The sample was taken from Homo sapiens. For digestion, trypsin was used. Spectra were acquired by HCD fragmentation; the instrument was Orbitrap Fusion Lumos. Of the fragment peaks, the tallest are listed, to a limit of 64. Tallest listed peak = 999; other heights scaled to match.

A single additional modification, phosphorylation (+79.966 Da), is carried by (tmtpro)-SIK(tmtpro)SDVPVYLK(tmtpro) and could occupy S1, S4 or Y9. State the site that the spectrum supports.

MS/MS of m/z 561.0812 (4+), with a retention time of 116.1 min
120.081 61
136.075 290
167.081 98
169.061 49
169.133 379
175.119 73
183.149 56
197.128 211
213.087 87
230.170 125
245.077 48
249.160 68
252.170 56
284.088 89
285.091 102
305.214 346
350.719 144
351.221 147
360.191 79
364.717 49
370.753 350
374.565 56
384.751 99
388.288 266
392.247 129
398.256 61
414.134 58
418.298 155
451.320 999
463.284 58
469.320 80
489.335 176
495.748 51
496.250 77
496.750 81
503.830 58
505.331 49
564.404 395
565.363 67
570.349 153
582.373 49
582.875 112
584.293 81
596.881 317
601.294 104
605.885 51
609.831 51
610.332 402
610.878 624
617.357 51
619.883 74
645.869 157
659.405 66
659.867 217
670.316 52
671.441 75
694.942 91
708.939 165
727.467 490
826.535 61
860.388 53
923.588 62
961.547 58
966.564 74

The site turns out to be S4: (tmtpro)-SIK(tmtpro)S(ph)DVPVYLK(tmtpro). Take b1 at 392.247, b3(2+) at 469.320 and y10(3+) at 617.357: this evidence fits S4 and not S1. Compatible with b5(2+) at 610.332, b6(2+) at 659.867 and y3 at 727.467: S4. Not compatible: Y9.

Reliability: 0.99
Peak labels: imm(Y) (136.075) | VP-CO internal (169.133) | VP internal (197.128) | tag ion (305.214) | PVY internal (360.191) | b1 (392.247) | y1 (451.320) | b3(2+) (469.320) | b4-H3PO4(2+) (503.830) | b2 (505.331) | y2 (564.404) | b5(2+) (610.332) | b6-H3PO4(2+) (610.878) | y10(3+) (617.357) | b7-H3PO4(2+) (659.405) | b6(2+) (659.867) | b8-H3PO4(2+) (708.939) | y3 (727.467) | y4 (826.535) | y5 (923.588)